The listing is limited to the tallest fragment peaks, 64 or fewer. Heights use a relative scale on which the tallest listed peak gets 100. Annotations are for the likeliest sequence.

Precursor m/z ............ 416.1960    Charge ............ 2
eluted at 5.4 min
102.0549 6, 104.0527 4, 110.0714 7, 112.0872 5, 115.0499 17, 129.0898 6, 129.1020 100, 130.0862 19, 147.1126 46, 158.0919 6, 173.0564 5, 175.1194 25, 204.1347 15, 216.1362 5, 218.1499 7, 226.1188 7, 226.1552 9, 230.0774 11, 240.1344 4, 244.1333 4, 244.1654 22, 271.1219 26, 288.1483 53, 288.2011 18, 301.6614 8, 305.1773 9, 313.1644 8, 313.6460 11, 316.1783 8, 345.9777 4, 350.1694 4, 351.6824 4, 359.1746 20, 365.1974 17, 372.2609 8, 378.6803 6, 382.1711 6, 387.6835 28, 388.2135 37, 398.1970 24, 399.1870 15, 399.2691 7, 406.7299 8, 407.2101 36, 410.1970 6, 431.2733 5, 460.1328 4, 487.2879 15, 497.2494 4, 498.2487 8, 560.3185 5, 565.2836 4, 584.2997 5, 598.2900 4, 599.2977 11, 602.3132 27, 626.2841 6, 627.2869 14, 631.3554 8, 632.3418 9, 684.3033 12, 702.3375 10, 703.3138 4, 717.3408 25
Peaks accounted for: 115.0499 = b2+, 129.1020 = y1-H2O+, 130.0862 = y1-NH3+, 147.1126 = y1+, 226.1552 = y2-H2O+, 230.0774 = b3+, 244.1654 = y2+, 301.6614 = y5++, 350.1694 = y6-H2O++, 359.1746 = y6++, 372.2609 = y3+, 378.6803 = y7-H2O++, 387.6835 = y7++, 460.1328 = b5+, 487.2879 = y4+, 584.2997 = y5-H2O+, 602.3132 = y5+, 717.3408 = y6+
Top candidate: GGDDDKPK (near certain, 99%)
Calculated monoisotopic mass: 830.3770 Da
Precursor mass error: +0.5 ppm
Matched intensity: 42%
Bond coverage: 7 of 7
Protein: Small ribosomal subunit protein uS11 (rpsK, B2UNG4)
Position in protein: 53-60
Species: Akkermansia muciniphila
Specificity: one end was not made by the enzyme

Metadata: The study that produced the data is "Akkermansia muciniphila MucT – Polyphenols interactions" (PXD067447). The sample is from Akkermansia muciniphila ATCC BAA-835. The sample: strain: MucT (ATCC BAA-835); material: cells; medium: basal medium; treatment: vehicle control; time: 21 h. Enzyme used for proteolysis: trypsin. Instrument = Orbitrap Exploris 480; fragmentation = HCD.